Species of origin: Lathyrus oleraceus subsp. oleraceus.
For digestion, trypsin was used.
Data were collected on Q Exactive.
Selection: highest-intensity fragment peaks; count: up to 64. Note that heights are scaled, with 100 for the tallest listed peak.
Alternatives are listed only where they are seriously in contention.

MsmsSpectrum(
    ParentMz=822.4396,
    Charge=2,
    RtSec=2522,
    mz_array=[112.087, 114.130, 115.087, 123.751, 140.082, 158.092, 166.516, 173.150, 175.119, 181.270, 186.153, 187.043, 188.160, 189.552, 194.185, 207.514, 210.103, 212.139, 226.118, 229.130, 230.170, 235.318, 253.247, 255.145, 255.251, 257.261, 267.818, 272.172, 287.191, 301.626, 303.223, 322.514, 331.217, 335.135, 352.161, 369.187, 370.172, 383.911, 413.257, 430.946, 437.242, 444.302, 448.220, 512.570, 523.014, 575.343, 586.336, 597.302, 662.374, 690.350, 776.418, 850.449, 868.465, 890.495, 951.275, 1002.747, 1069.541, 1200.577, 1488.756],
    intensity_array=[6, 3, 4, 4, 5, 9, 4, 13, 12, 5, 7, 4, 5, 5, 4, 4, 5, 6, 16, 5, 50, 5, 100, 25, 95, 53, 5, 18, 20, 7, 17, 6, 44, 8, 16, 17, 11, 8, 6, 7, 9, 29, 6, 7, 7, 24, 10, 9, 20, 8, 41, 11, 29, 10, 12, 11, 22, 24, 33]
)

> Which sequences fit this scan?
(+229.16)-TLMSNPQGSINPR
Reliability: 99%

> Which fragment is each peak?
175.119 y1 | 272.172 y2 | 586.336 y5 | 868.465 y8 | 1069.541 y10 | 1200.577 y11 | 331.217 b1 | 444.302 b2 | 575.343 b3 | 662.374 b4 | 776.418 b5 | 158.092 y1-NH3 | 255.145 y2-NH3 | 369.187 y3-NH3 | 850.449 y8-H2O | 303.223 a1 | 370.172 PQGS internal | 597.302 PQGSIN internal | 112.087 imm(R-NH3) | 230.170 tag ion

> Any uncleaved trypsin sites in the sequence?
The peptide contains none.

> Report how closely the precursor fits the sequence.
m/z (calc) = 822.4405; error = -1.1 ppm.

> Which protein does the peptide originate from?
Enoyl reductase (ER) domain-containing protein (KIW84_046204, A0A9D4XML2, Pisum sativum), residues 58 to 70.